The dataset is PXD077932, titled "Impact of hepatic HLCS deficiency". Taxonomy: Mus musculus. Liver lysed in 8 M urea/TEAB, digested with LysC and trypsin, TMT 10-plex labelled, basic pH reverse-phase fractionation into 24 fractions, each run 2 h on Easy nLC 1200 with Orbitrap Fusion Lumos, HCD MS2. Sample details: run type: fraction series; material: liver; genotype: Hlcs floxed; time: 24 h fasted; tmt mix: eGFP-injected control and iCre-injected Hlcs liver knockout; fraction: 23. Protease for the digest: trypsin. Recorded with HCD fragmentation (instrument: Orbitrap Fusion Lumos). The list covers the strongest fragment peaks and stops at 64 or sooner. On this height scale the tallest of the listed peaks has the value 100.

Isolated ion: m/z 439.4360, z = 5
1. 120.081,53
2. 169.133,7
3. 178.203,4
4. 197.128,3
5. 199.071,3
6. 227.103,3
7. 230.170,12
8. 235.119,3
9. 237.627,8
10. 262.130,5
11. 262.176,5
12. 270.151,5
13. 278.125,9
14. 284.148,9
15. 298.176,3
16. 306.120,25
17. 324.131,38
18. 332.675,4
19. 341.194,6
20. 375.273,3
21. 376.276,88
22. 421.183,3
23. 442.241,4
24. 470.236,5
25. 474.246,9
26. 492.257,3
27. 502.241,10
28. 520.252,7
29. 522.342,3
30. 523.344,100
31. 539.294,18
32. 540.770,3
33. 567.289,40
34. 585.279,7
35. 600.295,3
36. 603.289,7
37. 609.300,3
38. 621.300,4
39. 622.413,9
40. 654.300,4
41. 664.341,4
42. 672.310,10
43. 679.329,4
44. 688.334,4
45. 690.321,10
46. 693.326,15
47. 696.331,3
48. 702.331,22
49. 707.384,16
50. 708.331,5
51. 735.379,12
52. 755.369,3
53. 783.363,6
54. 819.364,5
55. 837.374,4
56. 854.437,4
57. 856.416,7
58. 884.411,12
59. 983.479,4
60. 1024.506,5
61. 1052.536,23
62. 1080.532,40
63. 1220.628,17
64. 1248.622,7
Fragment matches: 376.276 [y1+] | 523.344 [y2+] | 262.176 [y2++] | 622.413 [y3+] | 324.131 [b3+] | 421.183 [b4+] | 520.252 [b5+] | 621.300 [b6+] | 708.331 [b7+] | 837.374 [b8+] | 702.331 [b13++] | 306.120 [b3-H2O+] | 502.241 [b5-H2O+] | 603.289 [b6-H2O+] | 690.321 [b7-H2O+] | 819.364 [b8-H2O+] | 693.326 [b13-H2O++] | 492.257 [a5+] | 169.133 [PV-CO internal] | 197.128 [PV internal] | 227.103 [EP internal] | 235.119 [HP internal] | 298.176 [PVT internal] | 341.194 [PSR internal] | 470.236 [EPSR internal] | 567.289 [PSRPE internal] | 664.341 [PSRPEP internal] | 120.081 [immonium F] | 230.170 [intact tag]
Possible identities: {"EGHPVTSEPSRPEPAVFK[TMT6plex]": "confident"}
Formula: C95[13C]4H154N25[15N]O30
Intensity explained: 64%
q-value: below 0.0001
Species: Mus musculus
Measured neutral mass: 2192.144 Da
Stretches of unproven order: E1-H3, P9-E13, P14-A15